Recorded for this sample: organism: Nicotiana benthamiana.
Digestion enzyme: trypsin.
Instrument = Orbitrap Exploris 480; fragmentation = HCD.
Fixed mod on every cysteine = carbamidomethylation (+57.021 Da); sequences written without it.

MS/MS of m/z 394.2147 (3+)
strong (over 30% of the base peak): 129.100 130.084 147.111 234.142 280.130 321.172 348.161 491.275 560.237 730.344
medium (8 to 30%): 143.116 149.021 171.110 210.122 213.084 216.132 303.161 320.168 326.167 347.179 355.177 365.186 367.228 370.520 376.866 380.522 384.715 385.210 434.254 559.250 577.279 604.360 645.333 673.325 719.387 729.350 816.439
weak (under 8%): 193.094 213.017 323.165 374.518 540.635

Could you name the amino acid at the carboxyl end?
That is lysine (K).

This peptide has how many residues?
Peptide length = 11 residues.

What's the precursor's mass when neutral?
1179.622 Da. Working: subtract the proton mass 1.00728 from the m/z, then multiply by 3.

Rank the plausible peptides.
QVHPDIGISSK - near certain, 99%

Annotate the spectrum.
y1-H2O+	129.100
y1-NH3+	130.084
int. IG-CO	143.116
y1+	147.111
int. IG	171.110
b2-H2O+	210.122
int. PD	213.084
y2-H2O+	216.132
y2+	234.142
b5-H2O++	280.130
y3-H2O+	303.161
y3+	321.172
int. PDI	326.167
b3-H2O+	347.179
b3-NH3+	348.161
b3+	365.186
y4+	434.254
y5+	491.275
b5-H2O+	559.250
b5-NH3+	560.237
y6+	604.360
b6-NH3+	673.325
y7+	719.387
b7-H2O+	729.350
b7-NH3+	730.344
y8+	816.439

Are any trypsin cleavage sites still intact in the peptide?
Zero missed sites.